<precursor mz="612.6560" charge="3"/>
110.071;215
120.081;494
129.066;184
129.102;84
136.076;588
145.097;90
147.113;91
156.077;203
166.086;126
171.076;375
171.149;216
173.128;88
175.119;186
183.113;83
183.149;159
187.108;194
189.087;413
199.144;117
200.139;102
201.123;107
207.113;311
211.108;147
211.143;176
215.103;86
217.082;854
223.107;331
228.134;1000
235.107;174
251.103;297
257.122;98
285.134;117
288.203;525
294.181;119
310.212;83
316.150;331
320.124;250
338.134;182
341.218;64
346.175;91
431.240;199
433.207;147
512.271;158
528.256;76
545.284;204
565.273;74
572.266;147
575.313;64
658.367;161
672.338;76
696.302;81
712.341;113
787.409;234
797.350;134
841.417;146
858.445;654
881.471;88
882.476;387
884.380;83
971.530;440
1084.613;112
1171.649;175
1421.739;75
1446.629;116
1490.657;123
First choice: TDVVSYSLLAEINHFK
Reliability: very high
Chemical formula: C84H130N20O26
Calculated mass: 1834.9465 Da
Species: Spodoptera frugiperda
Observed mass: 1834.946 Da
Order taken from the database: T1-D2, S5-Y6
Fragment assignments: 147.113: y1, 294.181: y2, 431.240: y3, 545.284: y4, 658.367: y5, 787.409: y6, 858.445: y7, 971.530: y8, 1084.613: y9, 1171.649: y10, 1421.739: y12, 217.082: b2, 316.150: b3, 129.102: y1-H2O, 528.256: y4-NH3, 841.417: y7-NH3, 189.087: a2, 171.149: int(VV-CO), 173.128: int(SL-CO), 183.113: int(SL-H2O), 187.108: int(VS), 199.144: int(VV), 200.139: int(IN-CO), 201.123: int(SL), 215.103: int(DV), 223.107: int(SY-CO), 228.134: int(IN), 251.103: int(SY), 285.134: int(HF), 320.124: int(SYS-H2O), 338.134: int(SYS), 110.071: imm(H), 120.081: imm(F), 136.076: imm(Y)

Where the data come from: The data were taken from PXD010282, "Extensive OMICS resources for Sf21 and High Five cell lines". Species in the dataset: Spodoptera frugiperda and Trichoplusia ni. Experimental condition: strain: Sf21; material: cells; extract: tryptic peptides, high pH reversed-phase prefractionated; method: MaxQuant Andromeda peak list, HCD FTMS. The digestion used trypsin. Note that fragments of known charge are reported as if singly charged.